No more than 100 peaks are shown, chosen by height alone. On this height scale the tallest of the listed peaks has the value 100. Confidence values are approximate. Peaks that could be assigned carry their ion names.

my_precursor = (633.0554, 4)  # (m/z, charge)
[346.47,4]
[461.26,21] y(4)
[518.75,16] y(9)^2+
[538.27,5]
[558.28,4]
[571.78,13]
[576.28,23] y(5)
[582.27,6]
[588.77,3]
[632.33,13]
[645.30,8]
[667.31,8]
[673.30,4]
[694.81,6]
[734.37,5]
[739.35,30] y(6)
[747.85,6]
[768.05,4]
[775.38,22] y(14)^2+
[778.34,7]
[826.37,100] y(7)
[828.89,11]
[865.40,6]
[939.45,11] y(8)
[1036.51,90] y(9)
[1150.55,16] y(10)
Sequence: ANQGLTHEEPSSKNPLSYDTQGR 0.90
Modified residues: none
Chemical formula: C105H165N33O40
Precursor error: +1.3 ppm
Explained intensity: 74%
Cleavages seen: 8 of 22
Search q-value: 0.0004
Residues whose order the peaks leave open: A1-E9, P10-K13, T20-R23

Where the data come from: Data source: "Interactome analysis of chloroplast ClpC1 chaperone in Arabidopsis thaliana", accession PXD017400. Species: Arabidopsis thaliana. Sample details: material: rosette leaf, StrepTactin affinity eluate. Protease used: trypsin. For these measurements the instrument was Q Exactive.